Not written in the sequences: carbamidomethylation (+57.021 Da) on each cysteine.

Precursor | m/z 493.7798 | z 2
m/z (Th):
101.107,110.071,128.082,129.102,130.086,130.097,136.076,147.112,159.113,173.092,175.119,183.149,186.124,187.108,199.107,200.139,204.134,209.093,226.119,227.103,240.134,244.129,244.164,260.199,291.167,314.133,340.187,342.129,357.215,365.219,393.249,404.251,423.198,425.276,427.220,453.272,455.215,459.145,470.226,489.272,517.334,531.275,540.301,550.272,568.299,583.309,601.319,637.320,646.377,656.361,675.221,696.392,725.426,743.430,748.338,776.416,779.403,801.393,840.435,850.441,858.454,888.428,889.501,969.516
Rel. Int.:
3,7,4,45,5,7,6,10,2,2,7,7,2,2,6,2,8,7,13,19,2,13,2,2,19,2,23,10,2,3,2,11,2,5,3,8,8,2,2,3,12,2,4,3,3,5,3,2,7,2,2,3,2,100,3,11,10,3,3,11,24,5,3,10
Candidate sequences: {"KDPELISGK": "99%"}
Molecular formula: C43H75N11O15
Mass error: +0.6 ppm
Backbone bonds with an ion: 8 of 8
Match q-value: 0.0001
Source protein: Mitochondrial pyruvate carrier (g.40778, A0A1B6GZ74)
Position in protein: 28-36
Residues the ladder does not order: none
Peak assignments: 101.107 (a1); 129.102 (y1-H2O); 130.086 (y1-NH3); 147.112 (y1); 186.124 (y2-H2O); 187.108 (y2-NH3); 204.134 (y2); 226.119 (b2-H2O); 227.103 (b2-NH3); 244.129 (b2); 291.167 (y3); 340.187 (b6-NH3(2+)); 342.129 (DPE internal); 404.251 (y4); 453.272 (PELI internal); 455.215 (DPEL internal); 470.226 (b4); 517.334 (y5); 540.301 (PELIS internal); 583.309 (b5); 646.377 (y6); 696.392 (b6); 725.426 (y7-H2O); 743.430 (y7); 858.454 (y8)

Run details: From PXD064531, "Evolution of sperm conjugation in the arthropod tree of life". The sample: organism: Cuerna striata; material: spermatostyles (pooled from several males); extract: SDS-PAGE gel slice, in-gel tryptic digest; fraction: gel slice 3. Peptides were produced with trypsin as the protease. For these measurements the instrument was Orbitrap Fusion Lumos.